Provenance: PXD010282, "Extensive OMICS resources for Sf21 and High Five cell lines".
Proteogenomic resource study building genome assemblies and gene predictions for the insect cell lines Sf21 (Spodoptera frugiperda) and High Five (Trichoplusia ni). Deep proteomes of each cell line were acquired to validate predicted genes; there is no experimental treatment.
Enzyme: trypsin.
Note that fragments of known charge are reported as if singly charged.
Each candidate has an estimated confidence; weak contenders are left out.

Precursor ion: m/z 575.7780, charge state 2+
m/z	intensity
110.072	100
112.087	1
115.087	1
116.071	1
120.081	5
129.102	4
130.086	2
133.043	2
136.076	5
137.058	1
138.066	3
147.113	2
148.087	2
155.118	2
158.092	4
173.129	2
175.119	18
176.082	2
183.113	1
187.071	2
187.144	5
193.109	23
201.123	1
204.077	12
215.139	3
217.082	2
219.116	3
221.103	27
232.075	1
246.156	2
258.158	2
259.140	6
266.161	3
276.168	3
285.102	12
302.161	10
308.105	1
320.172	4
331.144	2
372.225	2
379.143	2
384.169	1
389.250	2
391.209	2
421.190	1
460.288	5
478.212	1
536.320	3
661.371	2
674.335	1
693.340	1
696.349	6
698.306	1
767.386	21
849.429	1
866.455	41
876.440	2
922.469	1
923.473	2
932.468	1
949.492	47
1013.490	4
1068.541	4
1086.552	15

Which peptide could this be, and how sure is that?
HM[+15.9949]VAC[+57.0215]FLTR
Probability correct: 0.99

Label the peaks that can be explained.
y1 +R 175.119
y2 +T 276.168
y3 +L 389.250
y4 +F 536.320
y5 +C[+57.0215] 696.349
y6 +A 767.386
y7 +V 866.455
y8 +M[+15.9949] 1013.490
b2 +HM[+15.9949] 285.102
b3 +V 384.169
y1-17 158.092
y2-18 258.158
y2-17 259.140
y3-17 372.225
y7-17 849.429
y8-64 949.492
b2-64 221.103
b3-64 320.172
b4-64 391.209
b6-64 698.306
internal LT-28 187.144
internal LT 215.139
internal AC[+57.0215] 232.075
internal C[+57.0215]F 308.105
internal VAC[+57.0215] 331.144
internal AC[+57.0215]F 379.143
internal C[+57.0215]FL 421.190
internal VAC[+57.0215]F 478.212
imm H 110.072
imm R-17 112.087
imm F 120.081
imm C(cam) 133.043

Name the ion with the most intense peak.
m/z 110.072 is imm H: the immonium ion of histidine.

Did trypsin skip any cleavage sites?
None present.